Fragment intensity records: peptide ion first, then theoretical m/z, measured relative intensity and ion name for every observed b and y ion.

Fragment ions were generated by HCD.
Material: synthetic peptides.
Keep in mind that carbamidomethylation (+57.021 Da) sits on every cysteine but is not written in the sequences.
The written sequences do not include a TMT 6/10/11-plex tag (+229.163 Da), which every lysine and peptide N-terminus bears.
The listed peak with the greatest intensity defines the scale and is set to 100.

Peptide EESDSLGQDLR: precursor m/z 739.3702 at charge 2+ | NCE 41
175.119|35 y1
288.203|100 y2
359.213|14 b1
403.230|2 y3
488.255|11 b2
575.287|5 b3
588.310|3 y5
690.314|34 b4
701.394|2 y6
777.346|24 b5
788.426|21 y7
890.430|6 b6
903.453|2 y8
947.452|6 b7
990.485|4 y9
1075.510|3 b8
1119.528|4 y10
1190.537|8 b9

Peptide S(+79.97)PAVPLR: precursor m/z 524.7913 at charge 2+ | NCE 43
175.119|100 y1
288.203|4 y2
326.711|1 y6++
385.256|50 y3
397.169|33 b1
484.324|14 y4
555.361|14 y5
565.258|11 b3
652.414|67 y6
664.327|16 b4

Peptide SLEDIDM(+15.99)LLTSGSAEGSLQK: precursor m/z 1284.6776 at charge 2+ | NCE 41
317.202|34 b1
376.276|41 y1
430.286|22 b2
504.334|24 y2
559.329|26 b3
617.418|14 y3
674.356|100 b4
704.450|6 y4
761.472|23 y5
787.440|11 b5
890.514|5 y6
902.467|55 b6
961.552|8 y7
1048.584|4 y8
1105.605|8 y9
1192.637|6 y10
1293.685|8 y11

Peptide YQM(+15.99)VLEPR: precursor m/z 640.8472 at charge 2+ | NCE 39
175.119|35 y1
272.172|100 y2
393.234|21 b1
401.214|1 y3
514.298|2 y4
521.292|29 b2
613.367|5 y5
668.328|6 b3
767.396|3 b4

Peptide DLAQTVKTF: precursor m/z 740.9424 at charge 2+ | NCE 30
166.086|6 y1
345.197|84 b1
458.281|46 b2
529.318|46 b3
607.879|100 b7++
624.392|37 y3
657.377|37 b4
658.403|77 b8++
723.460|26 y4
758.425|28 b5
824.508|31 y5
857.493|28 b6
952.567|28 y6
1023.604|34 y7
1136.688|20 y8

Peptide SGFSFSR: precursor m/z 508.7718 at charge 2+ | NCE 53
175.119|100 y1
262.151|16 y2
317.202|30 b1
374.224|85 b2
409.219|7 y3
496.251|7 y4
521.292|74 b3
608.324|27 b4
643.320|3 y5
700.341|4 y6

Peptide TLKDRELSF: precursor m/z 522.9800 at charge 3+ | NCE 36
166.086|53 y1
253.118|39 y2
331.218|16 b1
401.284|25 b3++
444.302|8 b2
458.797|100 b4++
562.319|6 y7++
601.369|12 b6++
618.861|10 y8++
651.346|63 y5
766.373|8 y6

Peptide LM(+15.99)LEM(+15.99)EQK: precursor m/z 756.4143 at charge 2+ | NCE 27
343.254|100 b1
376.276|78 y1
490.290|43 b2
504.334|67 y2
585.291|16 y7++
603.374|26 b3
633.377|19 y3
732.416|54 b4
780.412|39 y4
909.455|33 y5
1008.494|23 b6
1022.539|19 y6
1136.553|20 b7
1169.574|23 y7

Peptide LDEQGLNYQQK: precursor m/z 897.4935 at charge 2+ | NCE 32
343.254|39 b1
376.276|60 y1
458.281|100 b2
504.334|47 y2
587.324|41 b3
632.393|34 y3
715.382|37 b4
772.404|29 b5
795.456|29 y4
885.488|29 b6
909.499|34 y5
999.531|34 b7
1022.583|9 y6
1079.605|30 y7
1162.594|18 b8
1207.663|15 y8
1290.653|16 b9
1336.706|23 y9
1418.711|10 b10
1451.733|17 y10

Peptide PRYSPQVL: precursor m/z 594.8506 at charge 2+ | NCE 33
132.102|4 y1
231.170|12 y2
367.213|4 b4++
415.740|5 b5++
456.282|5 y4
479.769|100 b6++
483.324|2 b2
529.303|62 b7++
646.387|1 b3
733.419|6 b4
830.472|2 b5
958.531|26 b6
1057.599|2 b7

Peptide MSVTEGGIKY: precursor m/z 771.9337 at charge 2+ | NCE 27
361.211|34 b1
448.243|25 b2
539.339|25 y2
547.311|32 b3
648.359|20 b4
681.397|100 b9++
709.445|9 y4
766.466|69 y5
777.401|56 b5
834.423|10 b6
891.444|14 b7
895.509|28 y6
996.556|69 y7
1004.528|25 b8
1095.625|14 y8
1182.657|64 y9